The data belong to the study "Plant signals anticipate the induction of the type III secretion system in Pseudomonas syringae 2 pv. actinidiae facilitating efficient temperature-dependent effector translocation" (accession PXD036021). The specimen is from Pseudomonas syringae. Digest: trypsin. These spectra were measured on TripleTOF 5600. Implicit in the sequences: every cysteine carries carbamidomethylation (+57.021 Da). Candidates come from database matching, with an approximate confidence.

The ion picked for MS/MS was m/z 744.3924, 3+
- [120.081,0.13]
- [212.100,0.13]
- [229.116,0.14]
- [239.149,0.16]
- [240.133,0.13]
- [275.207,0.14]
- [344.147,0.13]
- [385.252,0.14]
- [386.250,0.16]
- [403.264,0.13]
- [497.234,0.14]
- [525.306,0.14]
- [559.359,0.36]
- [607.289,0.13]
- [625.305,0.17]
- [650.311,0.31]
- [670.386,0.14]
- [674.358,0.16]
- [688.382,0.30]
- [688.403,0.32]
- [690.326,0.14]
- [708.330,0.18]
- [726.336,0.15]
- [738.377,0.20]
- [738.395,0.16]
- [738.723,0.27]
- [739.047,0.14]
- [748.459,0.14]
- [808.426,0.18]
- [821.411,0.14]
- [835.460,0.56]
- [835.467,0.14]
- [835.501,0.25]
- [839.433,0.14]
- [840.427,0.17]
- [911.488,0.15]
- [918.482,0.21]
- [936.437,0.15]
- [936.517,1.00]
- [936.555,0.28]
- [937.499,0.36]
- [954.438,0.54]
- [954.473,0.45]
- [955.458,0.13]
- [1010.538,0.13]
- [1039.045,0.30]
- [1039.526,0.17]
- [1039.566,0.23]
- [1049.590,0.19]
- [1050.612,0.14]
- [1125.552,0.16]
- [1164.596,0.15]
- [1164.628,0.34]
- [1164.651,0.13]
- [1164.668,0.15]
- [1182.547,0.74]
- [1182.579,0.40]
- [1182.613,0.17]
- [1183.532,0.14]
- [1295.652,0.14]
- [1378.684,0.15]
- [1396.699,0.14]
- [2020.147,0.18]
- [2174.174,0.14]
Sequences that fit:
* GPGPTSQTLDLDITFEGVQKK [99%]
Mods: none
Formula: C98H159N25O34
Precursor error: +3.2 ppm
Matched intensity: 50%
Backbone bonds with an ion: 17 of 20
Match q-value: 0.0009
Ions assigned:
y8 936.517
b10 954.438
b12 1182.579
y5 559.359
y10 1164.628
y6 688.403
y19²⁺ 1039.045
parent-NH3³⁺ 738.723
y9 1049.590
b8-H2O 708.330
b7 625.305
parent-H2O³⁺ 738.395
b14-H2O 1378.684
y16²⁺ 911.488
b10-H2O 936.437
b8 726.336
y2 275.207
b14 1396.699
b13 1295.652
y9²⁺ 525.306
b9-H2O 821.411
y7 835.467
b9 839.433
y20 2174.174
b6 497.234
y6-H2O 670.386
int(DLD) 344.147
y3 403.264
y18²⁺ 1010.538
immonium F 120.081
b3 212.100
b7-H2O 607.289